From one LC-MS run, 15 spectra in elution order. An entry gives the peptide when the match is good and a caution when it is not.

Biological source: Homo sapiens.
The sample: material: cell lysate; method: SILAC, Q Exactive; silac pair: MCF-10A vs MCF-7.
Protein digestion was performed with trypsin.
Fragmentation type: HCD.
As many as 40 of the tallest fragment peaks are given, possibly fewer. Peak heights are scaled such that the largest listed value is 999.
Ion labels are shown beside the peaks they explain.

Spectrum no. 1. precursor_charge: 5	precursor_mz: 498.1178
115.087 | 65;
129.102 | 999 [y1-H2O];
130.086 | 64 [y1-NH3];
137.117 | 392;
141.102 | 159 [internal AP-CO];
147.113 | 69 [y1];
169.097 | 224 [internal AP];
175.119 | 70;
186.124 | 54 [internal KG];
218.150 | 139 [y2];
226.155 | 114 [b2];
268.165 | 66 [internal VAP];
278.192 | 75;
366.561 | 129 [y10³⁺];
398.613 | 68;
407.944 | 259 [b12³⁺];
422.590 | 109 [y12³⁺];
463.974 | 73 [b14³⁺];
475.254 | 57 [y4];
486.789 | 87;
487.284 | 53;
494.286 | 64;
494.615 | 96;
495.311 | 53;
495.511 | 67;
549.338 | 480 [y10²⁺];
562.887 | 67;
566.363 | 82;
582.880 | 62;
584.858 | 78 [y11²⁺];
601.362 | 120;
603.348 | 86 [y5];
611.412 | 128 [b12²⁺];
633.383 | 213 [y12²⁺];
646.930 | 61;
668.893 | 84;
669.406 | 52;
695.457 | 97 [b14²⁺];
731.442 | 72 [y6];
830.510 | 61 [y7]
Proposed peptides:
* PKGKKAKGKKVAPAPAVVKKQEAK (prob. 90%)
Calculated mass: 2485.5584 Da | Share of listed intensity explained: 70%

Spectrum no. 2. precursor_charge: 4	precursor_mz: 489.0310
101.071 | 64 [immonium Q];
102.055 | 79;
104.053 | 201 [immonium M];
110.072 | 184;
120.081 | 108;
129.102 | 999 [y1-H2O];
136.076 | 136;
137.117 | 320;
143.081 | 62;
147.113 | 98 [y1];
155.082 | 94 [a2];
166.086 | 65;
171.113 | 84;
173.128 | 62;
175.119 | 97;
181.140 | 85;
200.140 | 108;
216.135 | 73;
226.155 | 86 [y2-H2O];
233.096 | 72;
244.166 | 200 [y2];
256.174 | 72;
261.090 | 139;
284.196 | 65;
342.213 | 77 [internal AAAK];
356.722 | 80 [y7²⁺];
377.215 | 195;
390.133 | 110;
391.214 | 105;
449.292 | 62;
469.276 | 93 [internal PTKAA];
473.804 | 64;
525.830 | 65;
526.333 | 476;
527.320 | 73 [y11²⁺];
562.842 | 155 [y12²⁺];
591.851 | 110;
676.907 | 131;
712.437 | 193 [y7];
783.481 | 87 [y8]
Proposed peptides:
* [-17.0265]-QASKKTAMAAAKAPTKAAPK (prob. 90%)
Calculated mass: 1952.0877 Da | Share of listed intensity explained: 44%

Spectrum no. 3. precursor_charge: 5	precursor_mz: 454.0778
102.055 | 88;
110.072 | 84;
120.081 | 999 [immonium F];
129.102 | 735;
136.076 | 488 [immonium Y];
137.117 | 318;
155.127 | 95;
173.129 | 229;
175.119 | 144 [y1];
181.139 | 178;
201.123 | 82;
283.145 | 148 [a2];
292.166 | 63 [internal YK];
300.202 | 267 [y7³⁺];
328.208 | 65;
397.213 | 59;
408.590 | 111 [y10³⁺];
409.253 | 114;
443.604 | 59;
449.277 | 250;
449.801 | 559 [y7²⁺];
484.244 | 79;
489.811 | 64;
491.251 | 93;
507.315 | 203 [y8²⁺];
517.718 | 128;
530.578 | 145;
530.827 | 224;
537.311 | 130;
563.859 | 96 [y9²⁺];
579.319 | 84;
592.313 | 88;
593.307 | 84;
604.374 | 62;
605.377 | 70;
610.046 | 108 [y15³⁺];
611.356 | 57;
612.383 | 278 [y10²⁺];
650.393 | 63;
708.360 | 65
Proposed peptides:
* FYKGKKYKPLDLRPKKTR (prob. 90%)
Calculated mass: 2265.3474 Da | Share of listed intensity explained: 48%

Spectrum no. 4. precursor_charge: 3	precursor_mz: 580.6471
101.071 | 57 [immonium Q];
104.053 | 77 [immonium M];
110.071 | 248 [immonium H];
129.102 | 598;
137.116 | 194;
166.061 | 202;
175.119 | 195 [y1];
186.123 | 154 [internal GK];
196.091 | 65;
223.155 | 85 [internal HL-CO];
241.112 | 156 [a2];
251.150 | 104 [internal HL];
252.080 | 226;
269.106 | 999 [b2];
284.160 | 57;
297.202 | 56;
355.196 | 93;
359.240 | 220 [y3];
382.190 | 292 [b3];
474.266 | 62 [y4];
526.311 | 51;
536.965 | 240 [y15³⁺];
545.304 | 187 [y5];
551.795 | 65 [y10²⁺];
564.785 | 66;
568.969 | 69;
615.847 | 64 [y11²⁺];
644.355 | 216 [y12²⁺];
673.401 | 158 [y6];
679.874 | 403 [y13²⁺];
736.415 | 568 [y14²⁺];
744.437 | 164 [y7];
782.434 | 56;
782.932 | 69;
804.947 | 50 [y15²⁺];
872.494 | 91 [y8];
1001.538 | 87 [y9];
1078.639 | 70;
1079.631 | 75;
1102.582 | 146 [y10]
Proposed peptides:
* MHLAGKTEQAKADLAR (prob. 99%)
Calculated mass: 1738.9148 Da | Share of listed intensity explained: 72%

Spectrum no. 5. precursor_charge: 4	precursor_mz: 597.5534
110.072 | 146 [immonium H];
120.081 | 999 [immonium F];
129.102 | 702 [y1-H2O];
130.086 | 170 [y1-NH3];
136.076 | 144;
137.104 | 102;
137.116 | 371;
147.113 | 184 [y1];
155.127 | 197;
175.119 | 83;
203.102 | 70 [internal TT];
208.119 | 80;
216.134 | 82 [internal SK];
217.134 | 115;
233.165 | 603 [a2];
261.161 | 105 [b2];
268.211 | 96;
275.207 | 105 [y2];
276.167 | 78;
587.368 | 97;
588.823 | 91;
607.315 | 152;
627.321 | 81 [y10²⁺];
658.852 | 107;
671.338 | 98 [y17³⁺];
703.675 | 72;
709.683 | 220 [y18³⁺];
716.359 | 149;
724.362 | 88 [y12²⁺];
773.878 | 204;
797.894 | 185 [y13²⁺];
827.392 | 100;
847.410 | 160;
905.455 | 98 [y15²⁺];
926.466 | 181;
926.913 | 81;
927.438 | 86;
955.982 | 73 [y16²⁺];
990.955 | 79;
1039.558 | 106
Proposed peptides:
* FIDTTSKFGHGRFQTMEEKK (prob. 90%)
Calculated mass: 2386.1740 Da | Share of listed intensity explained: 58%

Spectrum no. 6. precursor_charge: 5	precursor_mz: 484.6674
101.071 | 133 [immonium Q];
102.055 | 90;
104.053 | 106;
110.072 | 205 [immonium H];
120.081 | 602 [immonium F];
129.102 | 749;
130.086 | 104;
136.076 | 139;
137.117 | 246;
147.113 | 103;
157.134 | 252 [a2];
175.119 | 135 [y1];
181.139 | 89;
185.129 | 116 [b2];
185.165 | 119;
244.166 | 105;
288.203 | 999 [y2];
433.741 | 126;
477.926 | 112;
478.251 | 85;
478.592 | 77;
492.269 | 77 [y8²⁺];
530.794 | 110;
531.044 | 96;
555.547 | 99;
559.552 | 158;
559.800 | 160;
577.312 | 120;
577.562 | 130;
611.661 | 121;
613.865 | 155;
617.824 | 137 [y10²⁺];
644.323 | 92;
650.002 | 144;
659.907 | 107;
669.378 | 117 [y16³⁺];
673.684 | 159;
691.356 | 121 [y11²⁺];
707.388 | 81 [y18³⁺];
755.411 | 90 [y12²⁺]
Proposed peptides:
* LADGGRLVQKFNHSHRISDIR (prob. 90%)
Calculated mass: 2418.2993 Da | Share of listed intensity explained: 44%

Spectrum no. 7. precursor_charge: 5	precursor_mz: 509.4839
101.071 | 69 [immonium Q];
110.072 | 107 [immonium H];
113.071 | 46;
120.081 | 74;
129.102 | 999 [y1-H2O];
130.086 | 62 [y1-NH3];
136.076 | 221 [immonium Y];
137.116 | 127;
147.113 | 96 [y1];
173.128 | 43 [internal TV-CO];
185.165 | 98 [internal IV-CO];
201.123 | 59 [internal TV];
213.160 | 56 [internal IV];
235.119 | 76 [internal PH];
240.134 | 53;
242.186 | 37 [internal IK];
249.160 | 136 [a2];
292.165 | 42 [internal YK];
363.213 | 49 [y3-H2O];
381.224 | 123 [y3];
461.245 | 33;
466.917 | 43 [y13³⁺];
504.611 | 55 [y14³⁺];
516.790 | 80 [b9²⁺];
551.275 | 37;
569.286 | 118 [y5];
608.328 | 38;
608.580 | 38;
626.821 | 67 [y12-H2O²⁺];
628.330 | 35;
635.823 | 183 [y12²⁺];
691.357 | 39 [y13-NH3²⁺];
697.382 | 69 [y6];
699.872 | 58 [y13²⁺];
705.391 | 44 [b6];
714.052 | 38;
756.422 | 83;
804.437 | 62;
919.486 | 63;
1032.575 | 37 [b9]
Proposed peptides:
* IYKKGDIVDIKGMGTVQKGMPHK (prob. 90%)
Calculated mass: 2542.3764 Da | Share of listed intensity explained: 81%

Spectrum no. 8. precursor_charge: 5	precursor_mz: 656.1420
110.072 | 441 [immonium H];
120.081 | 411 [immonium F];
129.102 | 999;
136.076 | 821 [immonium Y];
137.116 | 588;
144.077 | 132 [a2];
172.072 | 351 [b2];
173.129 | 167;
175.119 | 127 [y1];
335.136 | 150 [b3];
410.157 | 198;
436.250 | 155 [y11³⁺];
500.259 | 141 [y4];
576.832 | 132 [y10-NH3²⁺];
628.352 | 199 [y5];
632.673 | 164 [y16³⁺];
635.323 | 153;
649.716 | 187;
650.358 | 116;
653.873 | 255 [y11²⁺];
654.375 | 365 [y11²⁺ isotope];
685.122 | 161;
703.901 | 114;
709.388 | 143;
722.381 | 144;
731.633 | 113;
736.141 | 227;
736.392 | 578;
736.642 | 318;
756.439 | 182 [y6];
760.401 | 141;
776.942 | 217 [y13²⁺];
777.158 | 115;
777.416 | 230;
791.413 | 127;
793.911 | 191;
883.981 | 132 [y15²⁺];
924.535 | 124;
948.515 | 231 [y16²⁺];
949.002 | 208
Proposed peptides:
* NGYGFINRNDTKEDVFVHQTAIKKNNPR via the M+1 peak (prob. 90%)
Calculated mass: 3274.6596 Da | Share of listed intensity explained: 46%

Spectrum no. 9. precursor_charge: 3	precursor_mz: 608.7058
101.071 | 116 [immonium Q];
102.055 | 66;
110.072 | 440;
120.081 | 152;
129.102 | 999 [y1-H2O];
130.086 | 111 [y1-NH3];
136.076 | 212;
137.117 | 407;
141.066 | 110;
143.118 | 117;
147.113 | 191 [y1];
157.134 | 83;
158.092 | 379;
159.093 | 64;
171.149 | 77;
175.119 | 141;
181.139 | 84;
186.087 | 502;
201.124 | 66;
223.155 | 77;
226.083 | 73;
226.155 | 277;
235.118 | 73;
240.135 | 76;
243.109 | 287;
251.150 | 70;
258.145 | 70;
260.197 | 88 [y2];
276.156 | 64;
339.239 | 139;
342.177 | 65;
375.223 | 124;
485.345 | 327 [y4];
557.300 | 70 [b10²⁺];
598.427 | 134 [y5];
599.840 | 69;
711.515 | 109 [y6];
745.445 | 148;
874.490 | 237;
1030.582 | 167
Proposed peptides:
* KIDQKAVDSQILPKIK (prob. 90%)
Calculated mass: 1823.0880 Da | Share of listed intensity explained: 30%

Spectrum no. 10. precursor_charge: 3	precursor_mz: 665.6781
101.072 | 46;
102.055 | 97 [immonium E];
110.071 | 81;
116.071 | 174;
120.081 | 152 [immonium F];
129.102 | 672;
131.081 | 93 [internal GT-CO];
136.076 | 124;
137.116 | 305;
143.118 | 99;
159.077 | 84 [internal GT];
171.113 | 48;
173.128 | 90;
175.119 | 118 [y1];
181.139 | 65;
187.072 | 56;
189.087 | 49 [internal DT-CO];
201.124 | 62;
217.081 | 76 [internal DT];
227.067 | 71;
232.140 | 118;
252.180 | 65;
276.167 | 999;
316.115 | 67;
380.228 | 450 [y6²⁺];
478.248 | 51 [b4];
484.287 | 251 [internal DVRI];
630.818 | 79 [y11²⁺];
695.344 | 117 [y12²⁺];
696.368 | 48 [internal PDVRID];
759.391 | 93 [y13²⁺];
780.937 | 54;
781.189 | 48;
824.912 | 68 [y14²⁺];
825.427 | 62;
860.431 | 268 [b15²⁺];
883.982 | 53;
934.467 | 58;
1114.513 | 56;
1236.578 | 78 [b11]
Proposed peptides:
* KFAMKEMGTPDVRIDTR (prob. 99%)
Calculated mass: 1994.0078 Da | Share of listed intensity explained: 38%

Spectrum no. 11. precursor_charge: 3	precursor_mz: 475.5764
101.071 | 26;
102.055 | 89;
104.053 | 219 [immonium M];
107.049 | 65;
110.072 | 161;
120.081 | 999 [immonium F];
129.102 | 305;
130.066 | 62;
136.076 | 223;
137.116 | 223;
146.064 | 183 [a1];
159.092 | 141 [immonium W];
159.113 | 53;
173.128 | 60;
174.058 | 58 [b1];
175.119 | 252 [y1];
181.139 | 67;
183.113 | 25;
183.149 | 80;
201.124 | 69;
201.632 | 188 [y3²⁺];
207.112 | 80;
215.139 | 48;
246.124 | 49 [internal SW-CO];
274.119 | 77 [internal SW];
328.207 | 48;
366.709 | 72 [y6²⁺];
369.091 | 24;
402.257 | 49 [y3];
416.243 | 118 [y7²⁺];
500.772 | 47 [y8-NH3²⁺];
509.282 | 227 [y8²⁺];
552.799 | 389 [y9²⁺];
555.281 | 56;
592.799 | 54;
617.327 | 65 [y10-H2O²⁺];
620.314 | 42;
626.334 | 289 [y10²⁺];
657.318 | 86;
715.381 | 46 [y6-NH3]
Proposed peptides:
* [+42.0106]-MFSWVSKDARR (prob. 99%)
Calculated mass: 1423.7031 Da | Share of listed intensity explained: 64%

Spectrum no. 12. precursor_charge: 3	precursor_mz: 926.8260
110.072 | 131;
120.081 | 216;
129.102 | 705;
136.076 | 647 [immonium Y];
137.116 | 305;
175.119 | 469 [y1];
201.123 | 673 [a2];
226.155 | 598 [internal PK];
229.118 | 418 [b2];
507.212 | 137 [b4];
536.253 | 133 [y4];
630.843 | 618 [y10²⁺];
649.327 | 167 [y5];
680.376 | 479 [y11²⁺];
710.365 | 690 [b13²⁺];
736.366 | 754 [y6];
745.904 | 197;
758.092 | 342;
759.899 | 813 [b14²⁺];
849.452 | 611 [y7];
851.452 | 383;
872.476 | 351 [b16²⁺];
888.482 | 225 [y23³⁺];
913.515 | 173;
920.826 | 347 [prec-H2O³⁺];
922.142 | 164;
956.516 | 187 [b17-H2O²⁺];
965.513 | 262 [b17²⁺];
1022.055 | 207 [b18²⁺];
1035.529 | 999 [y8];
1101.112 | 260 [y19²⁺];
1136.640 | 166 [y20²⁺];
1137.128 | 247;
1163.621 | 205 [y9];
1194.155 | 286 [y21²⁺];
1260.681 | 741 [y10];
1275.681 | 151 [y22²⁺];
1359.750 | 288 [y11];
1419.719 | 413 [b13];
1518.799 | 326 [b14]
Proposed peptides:
* DLYDAGVKRKGTDVPKWISIMTER (prob. 99%)
Calculated mass: 2777.4534 Da | Share of listed intensity explained: 82%

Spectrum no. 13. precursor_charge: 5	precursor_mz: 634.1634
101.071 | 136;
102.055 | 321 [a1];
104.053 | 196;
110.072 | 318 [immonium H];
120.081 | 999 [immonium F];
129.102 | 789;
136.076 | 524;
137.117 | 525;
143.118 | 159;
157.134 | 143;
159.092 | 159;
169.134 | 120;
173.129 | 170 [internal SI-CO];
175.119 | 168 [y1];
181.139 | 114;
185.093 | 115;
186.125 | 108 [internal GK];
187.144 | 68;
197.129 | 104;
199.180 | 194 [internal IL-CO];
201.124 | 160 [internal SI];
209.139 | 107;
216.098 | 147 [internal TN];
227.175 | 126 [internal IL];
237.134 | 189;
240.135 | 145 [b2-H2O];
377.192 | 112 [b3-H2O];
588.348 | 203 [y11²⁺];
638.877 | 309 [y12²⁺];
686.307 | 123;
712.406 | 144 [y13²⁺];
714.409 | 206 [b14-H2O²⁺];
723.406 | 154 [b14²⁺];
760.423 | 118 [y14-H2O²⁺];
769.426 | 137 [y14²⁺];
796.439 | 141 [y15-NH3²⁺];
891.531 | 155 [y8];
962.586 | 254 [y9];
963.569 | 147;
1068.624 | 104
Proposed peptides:
* EKHPDGKILIIGGSIANFTNVAATFKGIVR (prob. 90%)
Calculated mass: 3165.7663 Da | Share of listed intensity explained: 56%

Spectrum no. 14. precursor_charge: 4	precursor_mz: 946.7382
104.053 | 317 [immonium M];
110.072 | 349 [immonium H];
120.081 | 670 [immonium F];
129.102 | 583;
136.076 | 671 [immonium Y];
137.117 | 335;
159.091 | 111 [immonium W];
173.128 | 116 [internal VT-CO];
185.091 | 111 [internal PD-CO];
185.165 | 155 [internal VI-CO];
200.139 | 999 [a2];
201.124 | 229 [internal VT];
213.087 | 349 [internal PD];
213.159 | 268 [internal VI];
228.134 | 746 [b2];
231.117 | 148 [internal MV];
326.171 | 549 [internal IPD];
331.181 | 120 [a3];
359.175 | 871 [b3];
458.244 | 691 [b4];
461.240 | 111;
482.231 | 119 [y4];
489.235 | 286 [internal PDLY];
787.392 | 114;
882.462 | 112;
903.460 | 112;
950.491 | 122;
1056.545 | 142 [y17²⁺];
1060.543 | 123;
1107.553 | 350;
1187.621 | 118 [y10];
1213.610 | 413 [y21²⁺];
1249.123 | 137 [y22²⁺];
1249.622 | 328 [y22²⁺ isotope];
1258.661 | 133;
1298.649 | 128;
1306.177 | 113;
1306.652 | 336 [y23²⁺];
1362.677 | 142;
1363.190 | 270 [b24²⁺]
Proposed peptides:
* NIMVIPDLYLN[+0.9840]AGGVTVSYFEWLKNLNHVSYGR (prob. 80%)
* NIMVIPDLYLNAGGVTVSYFEWLKN[+0.9840]LNHVSYGR (prob. 5%)
* something unlisted (prob. 15%)

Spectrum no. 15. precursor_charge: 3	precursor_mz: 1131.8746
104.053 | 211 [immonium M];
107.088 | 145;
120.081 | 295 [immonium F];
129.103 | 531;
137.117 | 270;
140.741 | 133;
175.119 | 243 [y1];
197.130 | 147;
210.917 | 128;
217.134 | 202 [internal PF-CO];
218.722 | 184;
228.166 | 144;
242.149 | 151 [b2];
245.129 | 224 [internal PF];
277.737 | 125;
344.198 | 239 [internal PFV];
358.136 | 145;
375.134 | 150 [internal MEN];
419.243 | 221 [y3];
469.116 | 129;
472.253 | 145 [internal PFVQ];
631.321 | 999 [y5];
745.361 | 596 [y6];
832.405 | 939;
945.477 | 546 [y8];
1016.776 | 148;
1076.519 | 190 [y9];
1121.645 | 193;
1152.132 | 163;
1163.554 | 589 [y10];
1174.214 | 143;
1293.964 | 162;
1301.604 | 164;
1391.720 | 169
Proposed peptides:
* QLLSN[+0.9840]PEMMVQIMENPFVQSMLSNPDLMR (prob. 30%)
* QLLSNPEMMVQIMEN[+0.9840]PFVQSMLSNPDLMR (prob. 25%)
* QLLSNPEMMVQ[+0.9840]IMENPFVQSMLSNPDLMR (prob. 15%)
* QLLSNPEMMVQIMENPFVQ[+0.9840]SMLSNPDLMR (prob. 10%)
* something unlisted (prob. 20%)